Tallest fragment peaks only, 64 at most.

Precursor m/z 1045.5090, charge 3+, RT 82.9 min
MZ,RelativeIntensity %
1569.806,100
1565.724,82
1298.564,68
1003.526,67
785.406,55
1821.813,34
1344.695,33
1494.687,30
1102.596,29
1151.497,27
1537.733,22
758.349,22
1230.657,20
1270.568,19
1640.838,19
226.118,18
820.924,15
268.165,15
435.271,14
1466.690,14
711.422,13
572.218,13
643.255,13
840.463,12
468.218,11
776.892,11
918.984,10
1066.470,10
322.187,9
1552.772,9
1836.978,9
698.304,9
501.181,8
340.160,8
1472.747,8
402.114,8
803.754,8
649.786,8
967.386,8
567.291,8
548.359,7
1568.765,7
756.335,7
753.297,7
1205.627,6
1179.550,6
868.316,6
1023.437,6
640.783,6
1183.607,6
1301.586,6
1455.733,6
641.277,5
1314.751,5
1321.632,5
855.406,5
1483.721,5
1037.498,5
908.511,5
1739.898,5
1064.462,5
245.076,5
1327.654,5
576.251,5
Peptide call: SFGTEDRETQFPVAPQNQVYEYILFR - almost certain, 99%
Mods: none | Chemical formula: C143H208N36O44 | Calculated mass: 3133.5145 Da | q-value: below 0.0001 | Protein: Uncharacterized protein (100121988, A0A7M7ISY5) | Protein positions: 43-68 | Organism: Nasonia vitripennis | Measured neutral mass: 3133.505 Da | Stretches of unproven order: S1-T9, F25-R26
Peak identities: 226.12 -> PQ internal; 245.08 -> ED internal; 268.17 -> PVA internal; 322.19 -> y2; 340.16 -> PQN internal; 435.27 -> y3; 468.22 -> PQNQ internal; 548.36 -> y4; 567.29 -> PQNQV internal; 576.25 -> b10²⁺; 640.78 -> b11-H2O²⁺; 641.28 -> b11-NH3²⁺; 649.79 -> b11²⁺; 698.30 -> b12²⁺; 711.42 -> y5; 776.89 -> y12-NH3²⁺; 785.41 -> y12²⁺; 820.92 -> y13²⁺; 840.46 -> y6; 918.98 -> y15²⁺; 1003.53 -> y7; 1023.44 -> b9; 1102.60 -> y8; 1151.50 -> b10; 1230.66 -> y9; 1270.57 -> a11; 1298.56 -> b11; 1327.65 -> y10-NH3; 1344.70 -> y10; 1455.73 -> y11-NH3; 1466.69 -> a13; 1472.75 -> y11; 1494.69 -> b13; 1537.73 -> a14; 1552.77 -> y12-NH3; 1565.72 -> b14; 1569.81 -> y12; 1640.84 -> y13; 1739.90 -> y14; 1836.98 -> y15

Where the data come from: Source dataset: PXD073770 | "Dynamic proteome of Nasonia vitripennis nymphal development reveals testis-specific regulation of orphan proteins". Sample source (organism): Nasonia vitripennis. Digestion protease: trypsin. Acquisition instrument: Q Exactive HF.